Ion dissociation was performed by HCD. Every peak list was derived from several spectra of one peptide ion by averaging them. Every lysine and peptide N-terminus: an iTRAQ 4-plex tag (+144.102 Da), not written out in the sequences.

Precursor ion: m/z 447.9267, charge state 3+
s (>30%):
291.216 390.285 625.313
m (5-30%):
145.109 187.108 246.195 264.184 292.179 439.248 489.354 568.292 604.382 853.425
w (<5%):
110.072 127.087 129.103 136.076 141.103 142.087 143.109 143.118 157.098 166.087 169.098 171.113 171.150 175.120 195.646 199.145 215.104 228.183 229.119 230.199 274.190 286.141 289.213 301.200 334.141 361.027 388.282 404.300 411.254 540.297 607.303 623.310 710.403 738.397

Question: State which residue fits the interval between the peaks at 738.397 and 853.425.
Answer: The gap comes to 115.028. The residue that fits is aspartate (D), residue mass 115.027.

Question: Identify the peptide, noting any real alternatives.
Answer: FFEGLDVVK [0.99]

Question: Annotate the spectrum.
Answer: {"y1": 291.216, "y2": 390.285, "b4": 625.313, "whole tag": 145.109, "b1": 292.179, "int DV-CO": 187.108, "b6": 853.425, "b3": 568.292, "y3": 489.354, "y4": 604.382, "b2": 439.248, "a1": 264.184, "int VV-CO": 171.150, "int DV": 215.104, "b5": 738.397, "int GL-CO": 143.118, "a3": 540.297, "a5": 710.403, "b4-H2O": 607.303, "int GL": 171.113, "int LD": 229.119, "a2": 411.254, "int FEG": 334.141, "int GLD": 286.141, "y1-NH3": 274.190, "y2²⁺": 195.646, "int VV": 199.145}

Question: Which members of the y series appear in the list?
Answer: y1, y2, y3 and y4.

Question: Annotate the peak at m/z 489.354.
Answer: At m/z 489.354 the ion is y3, which denotes the last 3 residues (VVK), charge 1+.